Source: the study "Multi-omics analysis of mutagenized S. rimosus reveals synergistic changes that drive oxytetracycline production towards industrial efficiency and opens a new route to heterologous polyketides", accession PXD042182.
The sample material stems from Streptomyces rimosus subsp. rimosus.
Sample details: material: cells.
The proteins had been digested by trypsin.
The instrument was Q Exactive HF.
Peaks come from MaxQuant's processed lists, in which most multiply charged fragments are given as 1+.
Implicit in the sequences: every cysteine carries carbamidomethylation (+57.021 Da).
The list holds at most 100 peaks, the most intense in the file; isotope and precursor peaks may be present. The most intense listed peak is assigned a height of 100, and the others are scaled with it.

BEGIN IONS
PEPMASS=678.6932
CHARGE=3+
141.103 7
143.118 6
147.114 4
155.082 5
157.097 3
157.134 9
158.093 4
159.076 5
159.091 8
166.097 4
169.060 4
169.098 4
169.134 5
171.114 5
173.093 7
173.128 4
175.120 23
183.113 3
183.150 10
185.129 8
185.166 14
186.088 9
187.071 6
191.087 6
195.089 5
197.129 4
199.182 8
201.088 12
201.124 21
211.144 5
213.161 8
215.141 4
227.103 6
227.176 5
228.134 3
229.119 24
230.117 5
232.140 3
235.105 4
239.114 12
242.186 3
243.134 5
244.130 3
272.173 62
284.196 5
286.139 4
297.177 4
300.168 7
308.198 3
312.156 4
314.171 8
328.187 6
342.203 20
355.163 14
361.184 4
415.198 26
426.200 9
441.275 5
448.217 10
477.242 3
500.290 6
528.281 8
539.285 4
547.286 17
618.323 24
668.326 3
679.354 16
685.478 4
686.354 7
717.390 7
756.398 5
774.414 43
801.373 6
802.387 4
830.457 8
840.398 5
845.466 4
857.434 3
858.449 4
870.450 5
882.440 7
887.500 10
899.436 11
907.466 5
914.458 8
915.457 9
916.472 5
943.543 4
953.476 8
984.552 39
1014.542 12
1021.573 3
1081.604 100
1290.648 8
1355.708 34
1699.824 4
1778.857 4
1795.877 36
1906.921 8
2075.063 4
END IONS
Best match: LWDLPEQAPPIGVAVSGER (99%)
PTMs: none
Formula: C92H144N24O28
Mass error: -0.2 ppm
Share of listed intensity explained: 55%
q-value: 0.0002
Measured neutral mass: 2033.058 Da
Identified fragments:
  175.120 y1
  361.184 y3
  448.217 y4
  547.286 y5
  618.323 y6
  717.390 y7
  774.414 y8
  887.500 y9
  984.552 y10
  1081.604 y11
  415.198 b3
  528.281 b4
  882.440 b7
  953.476 b8
  158.093 y1-NH3
  756.398 y8-H2O
  272.173 a2
  500.290 a4
  141.103 int AP-CO
  143.118 int IG-CO
  157.097 int GV
  159.076 int GE-CO
  169.060 int GE-H2O
  169.098 int AP
  171.114 int IG
  183.150 int LP-CO
  187.071 int GE
  201.124 int DL-CO
  211.144 int LP
  227.103 int PE
  228.134 int GVA
  229.119 int DL
  244.130 int VSG
  308.198 int PPI
  355.163 int PEQ
  426.200 int PEQA
  159.091 immonium W